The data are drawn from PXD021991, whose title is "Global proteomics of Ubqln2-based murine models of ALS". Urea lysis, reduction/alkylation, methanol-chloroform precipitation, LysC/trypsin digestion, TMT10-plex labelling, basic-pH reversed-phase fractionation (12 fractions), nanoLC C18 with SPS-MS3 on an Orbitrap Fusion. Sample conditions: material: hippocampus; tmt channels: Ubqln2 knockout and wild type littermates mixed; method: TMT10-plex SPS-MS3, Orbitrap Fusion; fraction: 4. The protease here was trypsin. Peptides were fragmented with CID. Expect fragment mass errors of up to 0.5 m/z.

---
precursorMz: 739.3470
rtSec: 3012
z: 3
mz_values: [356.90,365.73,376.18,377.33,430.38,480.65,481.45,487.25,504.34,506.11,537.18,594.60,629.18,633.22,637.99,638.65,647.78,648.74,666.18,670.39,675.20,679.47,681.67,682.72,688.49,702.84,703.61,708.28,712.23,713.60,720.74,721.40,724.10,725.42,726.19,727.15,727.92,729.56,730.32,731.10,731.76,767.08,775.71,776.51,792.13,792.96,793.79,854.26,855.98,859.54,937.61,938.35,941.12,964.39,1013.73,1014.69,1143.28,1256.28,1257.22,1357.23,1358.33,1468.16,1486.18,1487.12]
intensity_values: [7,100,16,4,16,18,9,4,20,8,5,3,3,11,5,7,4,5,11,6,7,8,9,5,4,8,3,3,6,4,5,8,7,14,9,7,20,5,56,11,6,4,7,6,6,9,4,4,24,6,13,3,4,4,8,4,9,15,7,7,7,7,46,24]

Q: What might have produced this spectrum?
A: SSPAYC(+57.02)TSSSDITEPEQK(+229.16)
Conf.: 0.99

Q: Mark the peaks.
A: 365.73 -> y_4 2+ | 376.18 -> y_1 | 377.33 -> y_1 13C | 430.38 -> y_5 2+ | 480.65 -> y_6 2+ | 487.25 -> y_2-NH3 | 504.34 -> y_2 | 506.11 -> b_5 | 537.18 -> y_7 2+ | 633.22 -> y_3 | 666.18 -> b_6 | 681.67 -> y_10 2+ | 712.23 -> y_4-H2O | 725.42 -> y_11 2+ | 730.32 -> y_4 | 775.71 -> y_12 2+ | 792.13 -> b_15 2+ | 854.26 -> b_8 | 855.98 -> y_13 2+ | 937.61 -> y_14 2+ | 941.12 -> b_9 | 1143.28 -> b_11 | 1256.28 -> b_12 | 1257.22 -> b_12 13C

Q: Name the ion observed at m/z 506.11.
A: m/z: 506.11 | Ion: b_5 | Description: the first 5 residues (SSPAY), charge 1+

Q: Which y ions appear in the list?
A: y1, y2, y3, y4, y5, y6, y7, y10, y11, y12, y13 and y14.

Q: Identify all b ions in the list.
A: b5, b6, b8, b9, b11, b12 and b15.

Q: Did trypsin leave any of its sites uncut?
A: Count: 0.